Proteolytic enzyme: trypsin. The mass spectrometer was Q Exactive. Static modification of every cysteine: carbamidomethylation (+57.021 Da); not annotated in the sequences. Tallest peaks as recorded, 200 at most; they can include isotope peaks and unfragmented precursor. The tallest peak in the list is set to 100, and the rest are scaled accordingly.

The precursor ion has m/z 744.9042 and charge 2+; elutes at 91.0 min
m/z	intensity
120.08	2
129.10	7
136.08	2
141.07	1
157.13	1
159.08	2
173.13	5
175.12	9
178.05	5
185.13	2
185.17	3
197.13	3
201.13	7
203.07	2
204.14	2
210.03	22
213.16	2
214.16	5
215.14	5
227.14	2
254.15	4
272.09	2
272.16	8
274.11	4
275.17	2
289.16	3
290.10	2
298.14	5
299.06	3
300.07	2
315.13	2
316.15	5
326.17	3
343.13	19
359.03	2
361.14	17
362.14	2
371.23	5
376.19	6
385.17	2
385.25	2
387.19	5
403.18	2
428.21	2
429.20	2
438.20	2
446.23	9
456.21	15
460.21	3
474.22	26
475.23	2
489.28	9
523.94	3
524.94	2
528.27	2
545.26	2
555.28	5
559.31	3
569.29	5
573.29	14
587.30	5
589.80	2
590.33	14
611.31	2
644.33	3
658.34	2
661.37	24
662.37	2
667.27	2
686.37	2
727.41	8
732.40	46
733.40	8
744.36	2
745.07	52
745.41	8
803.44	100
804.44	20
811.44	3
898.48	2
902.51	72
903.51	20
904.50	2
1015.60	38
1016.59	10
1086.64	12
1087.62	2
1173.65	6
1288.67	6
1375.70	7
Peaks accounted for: y1 +R 175.12 | y2 +N 289.16 | y3 +S 376.19 | y4 +L 489.28 | y5 +T 590.33 | y6 +A 661.37 | y7 +A 732.40 | y8 +A 803.44 | y9 +V 902.51 | y10 +L 1015.60 | y11 +A 1086.64 | y12 +S 1173.65 | y13 +D 1288.67 | b2 +IS 201.13 | b3 +D 316.15 | b4 +S 403.18 | b5 +A 474.22 | b6 +L 587.30 | b7 +V 686.37 | b3-H2O 298.14 | b4-H2O 385.17 | b5-H2O 456.21 | b6-H2O 569.29 | a2 173.13 | a5 446.23 | a6 559.31 | internal-SA-H2O 141.07 | internal-AL-CO 157.13 | internal-SA 159.08 | internal-AL 185.13 | internal-LV-CO 185.17 | internal-TL-H2O 197.13 | internal-SD 203.07 | internal-LV 213.16 | internal-TL 215.14 | internal-SDS-H2O 272.09 | internal-SDS 290.10 | internal-SDSA 361.14 | internal-SALV 371.23 | internal-DSAL 387.19 | internal-SDSA M+1 362.14 | b5 M+1 475.23 | y6 M+1 662.37 | y7 M+1 733.40 | y8 M+1 804.44 | y9 M+1 903.51 | y10 M+1 1016.59
Interpretation: ISDSALVAAATLSNR
Match probability: 99%
Modified residues: none; Chemical formula: C62H109N19O23; Precursor mass error: -0.4 ppm; Intensity explained: 70%; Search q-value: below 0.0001